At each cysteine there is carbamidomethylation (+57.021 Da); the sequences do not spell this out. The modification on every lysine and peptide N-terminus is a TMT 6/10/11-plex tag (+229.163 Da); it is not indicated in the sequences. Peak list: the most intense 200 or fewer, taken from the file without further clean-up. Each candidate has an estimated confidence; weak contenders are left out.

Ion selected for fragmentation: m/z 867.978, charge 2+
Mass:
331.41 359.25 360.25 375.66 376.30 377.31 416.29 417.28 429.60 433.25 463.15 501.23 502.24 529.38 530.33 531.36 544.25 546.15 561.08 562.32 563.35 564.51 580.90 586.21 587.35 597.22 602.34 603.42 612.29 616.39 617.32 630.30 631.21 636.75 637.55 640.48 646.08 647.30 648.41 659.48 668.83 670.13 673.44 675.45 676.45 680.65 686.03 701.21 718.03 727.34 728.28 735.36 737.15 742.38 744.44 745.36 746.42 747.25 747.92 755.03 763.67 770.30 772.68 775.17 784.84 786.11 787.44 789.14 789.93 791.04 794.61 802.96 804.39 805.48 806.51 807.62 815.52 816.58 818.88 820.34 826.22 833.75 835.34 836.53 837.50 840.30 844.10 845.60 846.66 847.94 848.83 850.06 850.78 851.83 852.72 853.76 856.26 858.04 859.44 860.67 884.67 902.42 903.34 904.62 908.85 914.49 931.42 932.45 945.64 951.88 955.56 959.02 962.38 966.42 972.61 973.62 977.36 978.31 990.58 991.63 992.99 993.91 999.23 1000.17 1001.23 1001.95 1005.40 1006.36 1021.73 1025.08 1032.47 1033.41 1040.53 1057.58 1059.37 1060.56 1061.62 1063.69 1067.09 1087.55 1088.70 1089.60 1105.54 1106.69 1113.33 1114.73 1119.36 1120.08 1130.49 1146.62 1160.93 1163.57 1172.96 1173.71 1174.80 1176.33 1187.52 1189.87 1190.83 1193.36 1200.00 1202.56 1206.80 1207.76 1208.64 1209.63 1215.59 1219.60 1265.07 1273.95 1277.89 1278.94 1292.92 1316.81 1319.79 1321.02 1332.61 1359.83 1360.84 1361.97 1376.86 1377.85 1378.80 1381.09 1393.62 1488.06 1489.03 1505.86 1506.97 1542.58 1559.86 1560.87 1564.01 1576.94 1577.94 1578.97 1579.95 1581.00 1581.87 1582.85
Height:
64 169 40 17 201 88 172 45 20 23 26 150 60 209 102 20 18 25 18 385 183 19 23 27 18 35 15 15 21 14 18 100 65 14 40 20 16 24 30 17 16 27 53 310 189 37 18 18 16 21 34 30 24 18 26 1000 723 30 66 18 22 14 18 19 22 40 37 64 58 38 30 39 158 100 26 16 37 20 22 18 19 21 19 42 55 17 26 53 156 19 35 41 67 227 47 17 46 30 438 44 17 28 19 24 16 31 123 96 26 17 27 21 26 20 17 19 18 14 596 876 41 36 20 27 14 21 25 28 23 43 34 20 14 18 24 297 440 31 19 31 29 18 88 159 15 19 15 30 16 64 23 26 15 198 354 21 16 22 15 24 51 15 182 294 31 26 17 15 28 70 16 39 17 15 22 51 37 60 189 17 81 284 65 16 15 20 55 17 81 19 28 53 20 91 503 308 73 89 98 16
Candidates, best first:
* EGITDWEIWK	0.99
Modifications: only the fixed ones; Formula: C76[13C]8H125N15[15N]2O22; Calculated mass: 1733.9394 Da; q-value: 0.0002; Observed mass: 1733.941 Da; Residues the ladder does not order: none
Annotation: 376.30 is y1 | 562.32 is y2 | 675.45 is y3 | 804.39 is y4 | 990.58 is y5 | 1105.54 is y6 | 1206.80 is y7 | 1319.79 is y8 | 1376.86 is y9 | 359.25 is b1 | 416.29 is b2 | 529.38 is b3 | 630.30 is b4 | 745.36 is b5 | 931.42 is b6 | 1060.56 is b7 | 1173.71 is b8 | 727.34 is b5-H2O | 501.23 is a3 | 859.44 is parent-H2O++ | 360.25 is b1 13C | 417.28 is b2 13C | 563.35 is y2 13C | 805.48 is y4 13C

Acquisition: Sample: Paratrimastix pyriformis. Conditions of this sample: material: cells; tmt channels: differential centrifugation subcellular fractions (LOPIT). enzyme=trypsin. Acquisition details: instrument Orbitrap Fusion, fragmentation CID. Low-resolution MS/MS; allow 0.5 m/z on fragment masses.